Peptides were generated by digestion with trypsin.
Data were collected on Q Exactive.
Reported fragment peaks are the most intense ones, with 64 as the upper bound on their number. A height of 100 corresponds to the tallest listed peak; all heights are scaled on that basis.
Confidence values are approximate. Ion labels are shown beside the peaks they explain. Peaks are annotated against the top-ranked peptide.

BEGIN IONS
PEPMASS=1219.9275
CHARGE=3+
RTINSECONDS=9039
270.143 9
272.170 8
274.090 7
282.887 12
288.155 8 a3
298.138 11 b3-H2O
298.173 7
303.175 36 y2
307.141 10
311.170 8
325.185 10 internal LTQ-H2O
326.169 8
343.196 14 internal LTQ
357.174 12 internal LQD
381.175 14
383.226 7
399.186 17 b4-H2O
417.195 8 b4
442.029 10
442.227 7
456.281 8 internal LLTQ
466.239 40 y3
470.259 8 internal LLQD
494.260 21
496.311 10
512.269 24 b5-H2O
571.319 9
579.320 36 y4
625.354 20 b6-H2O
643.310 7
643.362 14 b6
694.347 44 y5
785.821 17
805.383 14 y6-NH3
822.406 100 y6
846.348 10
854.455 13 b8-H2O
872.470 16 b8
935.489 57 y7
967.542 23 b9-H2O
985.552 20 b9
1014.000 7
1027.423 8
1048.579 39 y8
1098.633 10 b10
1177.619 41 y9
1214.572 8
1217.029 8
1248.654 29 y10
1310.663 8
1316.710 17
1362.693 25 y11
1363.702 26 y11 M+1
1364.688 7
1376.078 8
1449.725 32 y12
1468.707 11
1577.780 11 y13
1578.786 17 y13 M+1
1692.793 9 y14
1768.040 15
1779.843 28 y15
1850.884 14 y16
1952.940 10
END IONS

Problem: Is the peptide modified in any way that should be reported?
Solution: No, there is none to report.

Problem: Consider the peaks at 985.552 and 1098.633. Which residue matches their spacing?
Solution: gap=113.081; residue=leucine or isoleucine (L/I); residue mass=113.084

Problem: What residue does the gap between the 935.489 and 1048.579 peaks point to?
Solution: Measured gap 113.090 versus residue mass 113.084: a match to leucine or isoleucine (L/I).

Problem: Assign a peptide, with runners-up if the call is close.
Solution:
* ESVTLLTQLLQDYDSTASDQSNAELIQDLYQR 0.99

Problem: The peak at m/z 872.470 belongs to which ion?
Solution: Ion b8 is the peak at m/z 872.470: the first 8 residues (ESVTLLTQ), charge 1+.